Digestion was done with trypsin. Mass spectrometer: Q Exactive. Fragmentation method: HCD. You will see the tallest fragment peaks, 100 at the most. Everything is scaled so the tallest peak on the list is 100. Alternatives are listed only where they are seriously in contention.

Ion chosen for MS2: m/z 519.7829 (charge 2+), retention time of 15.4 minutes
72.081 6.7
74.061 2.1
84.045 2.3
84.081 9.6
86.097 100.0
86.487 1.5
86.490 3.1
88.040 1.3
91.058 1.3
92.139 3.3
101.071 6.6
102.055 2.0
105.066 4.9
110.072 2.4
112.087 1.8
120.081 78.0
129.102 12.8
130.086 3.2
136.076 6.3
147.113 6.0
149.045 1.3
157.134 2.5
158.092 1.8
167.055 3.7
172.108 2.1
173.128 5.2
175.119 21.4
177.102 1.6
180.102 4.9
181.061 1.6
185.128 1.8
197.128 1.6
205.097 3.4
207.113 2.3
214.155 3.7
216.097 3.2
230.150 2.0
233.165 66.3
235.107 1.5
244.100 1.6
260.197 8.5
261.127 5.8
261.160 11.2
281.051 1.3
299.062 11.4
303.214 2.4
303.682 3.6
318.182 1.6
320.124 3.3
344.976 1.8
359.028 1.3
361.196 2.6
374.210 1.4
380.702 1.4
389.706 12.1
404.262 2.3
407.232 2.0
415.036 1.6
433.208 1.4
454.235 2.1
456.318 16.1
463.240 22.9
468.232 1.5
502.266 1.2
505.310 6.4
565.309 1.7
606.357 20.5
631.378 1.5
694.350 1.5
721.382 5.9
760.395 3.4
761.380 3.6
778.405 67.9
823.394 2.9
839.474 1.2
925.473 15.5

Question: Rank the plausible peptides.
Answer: LFGDTTTKR [secure, 99%]

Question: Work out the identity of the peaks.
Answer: 86.097 -> imm L/I; 120.081 -> imm F; 778.405 -> y7; 233.165 -> a2; 463.240 -> y8++; 175.119 -> y1; 606.357 -> y5; 925.473 -> y8; 389.706 -> y7++; 261.160 -> b2; 84.081 -> imm K-NH3; 505.310 -> y4; 721.382 -> y6; 303.682 -> y5++; 761.380 -> y7-NH3; 205.097 -> internal FG; 760.395 -> y7-H2O; 320.124 -> internal FGD; 361.196 -> y6++; 303.214 -> y2; 404.262 -> y3; 454.235 -> y8-H2O++; 74.061 -> imm T; 230.150 -> internal TK; 158.092 -> y1-NH3; 112.087 -> imm R-NH3; 318.182 -> b3; 177.102 -> internal FG-CO; 433.208 -> b4; 380.702 -> y7-H2O++; 88.040 -> imm D